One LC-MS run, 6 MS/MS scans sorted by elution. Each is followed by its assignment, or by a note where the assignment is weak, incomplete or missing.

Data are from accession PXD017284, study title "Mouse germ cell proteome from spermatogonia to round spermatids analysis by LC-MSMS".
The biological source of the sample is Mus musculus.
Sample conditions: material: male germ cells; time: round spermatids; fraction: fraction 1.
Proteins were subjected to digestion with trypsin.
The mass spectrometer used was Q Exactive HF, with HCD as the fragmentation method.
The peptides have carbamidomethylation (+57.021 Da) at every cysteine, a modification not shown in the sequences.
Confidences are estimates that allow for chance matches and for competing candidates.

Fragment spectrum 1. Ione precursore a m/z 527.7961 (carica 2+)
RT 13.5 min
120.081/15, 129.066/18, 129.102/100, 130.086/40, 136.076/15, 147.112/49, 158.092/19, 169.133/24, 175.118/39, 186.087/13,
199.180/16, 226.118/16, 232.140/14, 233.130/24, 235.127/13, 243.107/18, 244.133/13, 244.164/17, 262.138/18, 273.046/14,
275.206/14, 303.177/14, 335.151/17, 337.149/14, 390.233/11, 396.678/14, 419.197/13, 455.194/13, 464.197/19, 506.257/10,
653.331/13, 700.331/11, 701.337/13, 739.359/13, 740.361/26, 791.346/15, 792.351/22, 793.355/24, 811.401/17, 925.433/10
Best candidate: ILN(+0.98)HSVDKK
Estimated confidence: 45%
Observed mass: 1053.578 Da
Peak identities: 129.102 [y1-18], 130.086 [y1-17], 147.112 [y1], 199.180 [a2], 275.206 [y2], 390.233 [y3], 811.401 [y7-17]

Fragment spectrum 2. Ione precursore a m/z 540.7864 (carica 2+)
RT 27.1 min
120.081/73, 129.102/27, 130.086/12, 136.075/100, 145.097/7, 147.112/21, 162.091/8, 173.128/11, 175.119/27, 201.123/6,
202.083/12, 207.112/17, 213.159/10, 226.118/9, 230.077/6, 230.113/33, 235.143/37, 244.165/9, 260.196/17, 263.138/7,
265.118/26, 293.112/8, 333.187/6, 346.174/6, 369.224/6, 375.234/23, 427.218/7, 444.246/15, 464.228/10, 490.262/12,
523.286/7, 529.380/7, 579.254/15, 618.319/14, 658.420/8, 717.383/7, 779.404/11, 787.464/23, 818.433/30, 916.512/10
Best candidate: YVTVQN(+0.98)TVR
Estimated confidence: 99%
Observed mass: 1079.558 Da
Peak identities: 136.075 [imm. Y], 175.119 [y1], 235.143 [a2], 263.138 [b2], 346.174 [b3-18], 375.234 [y3], 490.262 [y4], 618.319 [y5], 717.383 [y6], 818.433 [y7]

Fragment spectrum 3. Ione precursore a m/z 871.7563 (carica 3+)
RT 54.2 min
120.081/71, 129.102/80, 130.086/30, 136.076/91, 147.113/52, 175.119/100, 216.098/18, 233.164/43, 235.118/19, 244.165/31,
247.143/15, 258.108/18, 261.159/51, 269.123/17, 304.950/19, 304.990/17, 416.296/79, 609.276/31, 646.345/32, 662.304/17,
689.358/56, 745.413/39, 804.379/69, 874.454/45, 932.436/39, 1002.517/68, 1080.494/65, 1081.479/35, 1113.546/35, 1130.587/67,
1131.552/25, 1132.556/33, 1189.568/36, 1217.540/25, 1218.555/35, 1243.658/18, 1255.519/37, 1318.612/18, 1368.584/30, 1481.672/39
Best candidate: ASQSSEPHESSQLLQQEVDDLRK picked at isotope +2
Estimated confidence: 90%
Protein: Thyroid hormone receptor interactor 11 (Trip11, B2RY51) | Observed mass: 2612.247 Da (M+2 peak)
Peak identities: 129.102 [y1-18], 130.086 [y1-17], 147.113 [y1], 269.123 [b3-18], 416.296 [y3], 646.345 [y5], 745.413 [y6], 874.454 [y7], 1002.517 [y8], 1113.546 [y9-17], 1130.587 [y9], 1218.555 [y21-17(2+)], 1243.658 [y10], 1255.519 [b12], 1368.584 [b13], 1481.672 [b14]

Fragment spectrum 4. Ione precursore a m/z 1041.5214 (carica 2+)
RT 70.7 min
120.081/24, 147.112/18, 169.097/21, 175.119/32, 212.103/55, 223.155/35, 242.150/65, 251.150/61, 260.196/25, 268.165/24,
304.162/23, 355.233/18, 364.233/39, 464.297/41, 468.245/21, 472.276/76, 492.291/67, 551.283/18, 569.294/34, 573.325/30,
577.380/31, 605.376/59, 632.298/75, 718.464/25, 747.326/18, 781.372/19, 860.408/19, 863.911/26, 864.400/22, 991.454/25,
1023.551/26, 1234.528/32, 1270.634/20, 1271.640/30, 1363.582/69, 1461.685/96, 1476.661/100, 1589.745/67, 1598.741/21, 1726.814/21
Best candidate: IQLHLIENEMLDAQEER picked at isotope +1
Estimated confidence: 99%
Protein: WD repeat-containing protein 19 (Wdr19, Q3UGF1) | Observed mass: 2081.028 Da (M+1 peak)
Peak identities: 175.119 [y1], 223.155 [internal LH-28], 242.150 [b2], 251.150 [internal LH], 304.162 [y2], 355.233 [b3], 364.233 [internal LHL], 464.297 [a4], 472.276 [b8-18(2+)], 492.291 [b4], 577.380 [a5], 605.376 [b5], 632.298 [y5], 718.464 [b6], 747.326 [y6], 860.408 [y7], 863.911 [y14(2+)], 991.454 [y8], 1234.528 [y10], 1363.582 [y11], 1476.661 [y12], 1589.745 [y13], 1726.814 [y14]

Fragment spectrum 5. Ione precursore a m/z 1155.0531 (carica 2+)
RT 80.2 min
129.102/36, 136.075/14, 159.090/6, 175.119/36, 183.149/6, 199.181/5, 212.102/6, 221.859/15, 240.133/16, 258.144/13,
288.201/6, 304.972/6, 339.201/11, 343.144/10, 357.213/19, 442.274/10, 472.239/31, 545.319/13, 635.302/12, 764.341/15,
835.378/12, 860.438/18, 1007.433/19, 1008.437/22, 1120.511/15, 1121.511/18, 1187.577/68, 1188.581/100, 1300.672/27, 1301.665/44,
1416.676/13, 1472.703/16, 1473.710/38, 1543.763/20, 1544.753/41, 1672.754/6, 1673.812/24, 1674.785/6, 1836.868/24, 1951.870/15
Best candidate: KEVDYEAGDIPTEWEAWIR picked at isotope +2
Estimated confidence: 99%
Protein: NADH dehydrogenase [ubiquinone] 1 alpha subcomplex assembly factor 2 (Ndufaf2, Q59J78) | Observed mass: 2308.092 Da (M+2 peak)
Peak identities: 136.075 [imm. Y], 159.090 [imm. W], 175.119 [y1], 240.133 [b2-18], 258.144 [b2], 288.201 [y2], 339.201 [b3-18], 357.213 [b3], 472.239 [b4], 545.319 [y4], 635.302 [b5], 764.341 [b6], 835.378 [b7], 860.438 [y6], 1007.433 [b9], 1008.437 [b9 13C], 1120.511 [b10], 1121.511 [b10 13C], 1187.577 [y9], 1188.581 [y9 13C], 1300.672 [y10], 1301.665 [y10 13C], 1472.703 [y12], 1473.710 [y12 13C], 1543.763 [y13]

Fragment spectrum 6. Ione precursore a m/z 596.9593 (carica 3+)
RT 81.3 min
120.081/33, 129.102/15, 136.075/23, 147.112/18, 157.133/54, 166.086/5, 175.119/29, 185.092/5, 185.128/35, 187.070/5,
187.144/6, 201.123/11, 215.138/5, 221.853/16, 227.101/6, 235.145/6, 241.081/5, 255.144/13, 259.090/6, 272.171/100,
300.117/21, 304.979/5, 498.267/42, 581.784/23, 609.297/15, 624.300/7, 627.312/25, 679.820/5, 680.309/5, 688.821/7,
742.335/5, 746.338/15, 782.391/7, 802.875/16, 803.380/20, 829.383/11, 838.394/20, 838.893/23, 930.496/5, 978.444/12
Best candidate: LALDELLQLDEPEPR + a calcium ion in place of two protons (+37.947 Da) (site open)
Estimated confidence: 90%
Protein: Adenosine deaminase domain-containing protein 1 (Adad1, Q5SUE7) | Observed mass: 1787.856 Da
Peak identities: 157.133 [a2], 175.119 [y1], 185.128 [b2], 227.101 [internal EP], 255.144 [y2-17], 272.171 [y2], 498.267 [y4], 609.297 [y5-18], 624.300 [y10(2+)], 627.312 [y5], 679.820 [y11-18(2+)], 680.309 [y11-17(2+)], 688.821 [y11(2+)], 746.338 [y12(2+)], 802.875 [y13(2+)], 803.380 [y13(2+) 13C], 829.383 [y14-18(2+)], 838.394 [y14(2+)], 838.893 [y14(2+) 13C]